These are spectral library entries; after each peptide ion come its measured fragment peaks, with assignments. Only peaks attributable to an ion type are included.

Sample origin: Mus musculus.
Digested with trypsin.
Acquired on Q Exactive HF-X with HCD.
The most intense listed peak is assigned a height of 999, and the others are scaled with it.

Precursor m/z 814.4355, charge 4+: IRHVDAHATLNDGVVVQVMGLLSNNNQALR
228.134  172 (internal-LN)
327.202  79 (internal-VVQ)
533.615  99 (b(15)+++)
566.636  85 (b(16)+++)
601.336  81 (y(5))
621.349  112 (b(5))
642.358  110 (b(18)+++)
672.344  124 (b(12)++)
700.854  321 (b(13)++)
715.383  160 (y(6))
750.388  988 (b(14)++)
799.923  999 (b(15)++)
812.417  103 (b(7)-NH3)
829.429  420 (b(7))
849.456  394 (b(16)++)
898.455  75 (y(8)-H2O)
899.438  176 (y(8)-NH3)
900.463  147 (b(8))
913.489  656 (b(17)++)
916.458  987 (y(8))
963.022  296 (b(18)++)
1012.505  123 (y(9)-NH3)
1029.542  492 (y(9))
1057.055  330 (b(20)++)
1113.576  114 (b(21)++)
1114.613  105 (b(10))
1182.602  105 (y(11)-NH3)
1199.645  446 (y(11))
1330.692  253 (y(12))
1429.735  81 (y(13))
Chance of being right: 99%

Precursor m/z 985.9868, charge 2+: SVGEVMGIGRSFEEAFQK
147.113  566 (y(1))
159.113  490 (a(2))
187.108  461 (b(2))
257.161  563 (y(2)-H2O)
258.145  643 (y(2)-NH3)
275.171  410 (y(2))
286.140  277 (internal-VGE)
355.161  263 (b(4)-H2O)
364.151  260 (internal-SFE)
373.172  722 (b(4))
422.239  601 (y(3))
454.228  234 (b(5)-H2O)
472.246  312 (b(5))
493.274  432 (y(4))
892.924  481 (y(16)++)
942.482  423 (y(17)++)
977.467  963 (parent-NH3++)
1368.684  568 (y(12))
1478.692  738 (b(14))
1499.717  403 (y(13))
1549.724  671 (b(15))
1668.805  691 (a(16))
1696.778  999 (b(16))
Chance of being right: 99%

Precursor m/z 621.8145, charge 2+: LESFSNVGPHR
86.097  452 (imm(L/I))
102.055  240 (imm(E))
120.081  999 (imm(F))
175.119  102 (y(1))
215.138  227 (a(2))
243.133  195 (b(2))
330.165  59 (b(3))
409.229  60 (y(3))
466.252  196 (y(4))
565.316  60 (y(5))
679.359  66 (y(6))
759.361  650 (b(7)-H2O)
766.391  193 (y(7))
1000.493  246 (y(9))
Chance of being right: 99%